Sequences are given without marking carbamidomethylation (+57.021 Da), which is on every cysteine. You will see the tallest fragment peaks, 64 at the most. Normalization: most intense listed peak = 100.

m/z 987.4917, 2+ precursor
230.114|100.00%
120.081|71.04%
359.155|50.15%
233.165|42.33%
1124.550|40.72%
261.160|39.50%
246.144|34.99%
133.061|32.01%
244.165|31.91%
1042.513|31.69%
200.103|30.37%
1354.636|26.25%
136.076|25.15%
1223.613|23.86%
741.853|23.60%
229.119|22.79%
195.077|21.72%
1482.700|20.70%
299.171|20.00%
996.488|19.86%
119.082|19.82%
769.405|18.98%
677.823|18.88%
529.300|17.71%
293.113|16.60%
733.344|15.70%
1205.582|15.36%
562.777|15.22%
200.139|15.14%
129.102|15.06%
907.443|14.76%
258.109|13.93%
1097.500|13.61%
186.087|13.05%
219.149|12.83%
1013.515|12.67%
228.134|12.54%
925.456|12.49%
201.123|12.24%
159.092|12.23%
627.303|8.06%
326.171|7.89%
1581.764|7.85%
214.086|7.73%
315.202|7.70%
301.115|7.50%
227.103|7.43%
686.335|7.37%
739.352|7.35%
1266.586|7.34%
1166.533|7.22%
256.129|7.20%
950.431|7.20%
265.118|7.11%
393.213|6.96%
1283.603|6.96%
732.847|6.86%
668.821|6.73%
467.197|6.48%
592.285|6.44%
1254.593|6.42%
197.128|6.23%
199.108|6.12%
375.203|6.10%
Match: TQEPTQQHFSVAQVFLN, probability 0.99
PTMs: none; Bonds covered: 10 of 16; Taxon: Homo sapiens; Specificity: one end was not made by the enzyme
Labelled peaks:
* 133.061 = y1
* 246.144 = y2
* 393.213 = y3
* 230.114 = b2
* 359.155 = b3
* 950.431 = b8
* 1097.500 = b9
* 1283.603 = b11
* 1354.636 = b12
* 677.823 = b12++
* 1482.700 = b13
* 741.853 = b13++
* 1581.764 = b14
* 228.134 = y2-H2O
* 229.119 = y2-NH3
* 375.203 = y3-H2O
* 668.821 = b12-H2O++
* 732.847 = b13-H2O++
* 733.344 = b13-NH3++
* 199.108 = internal-PT
* 200.103 = internal-AQ
* 227.103 = internal-EP
* 233.165 = internal-FL-CO
* 258.109 = internal-QE
* 261.160 = internal-FL
* 299.171 = internal-VAQ
* 592.285 = internal-PTQQH
* 739.352 = internal-PTQQHF
* 120.081 = F immonium

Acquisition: Species of origin: Homo sapiens. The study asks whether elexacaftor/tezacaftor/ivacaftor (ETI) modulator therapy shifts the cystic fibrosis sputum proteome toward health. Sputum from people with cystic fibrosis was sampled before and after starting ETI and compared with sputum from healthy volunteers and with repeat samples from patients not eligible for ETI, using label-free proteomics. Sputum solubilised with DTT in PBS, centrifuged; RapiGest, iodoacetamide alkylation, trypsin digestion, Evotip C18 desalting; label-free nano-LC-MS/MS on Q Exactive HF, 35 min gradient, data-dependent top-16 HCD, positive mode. Recorded for this sample: material: sputum. The proteins underwent trypsin digestion. Which instrument? Q Exactive HF.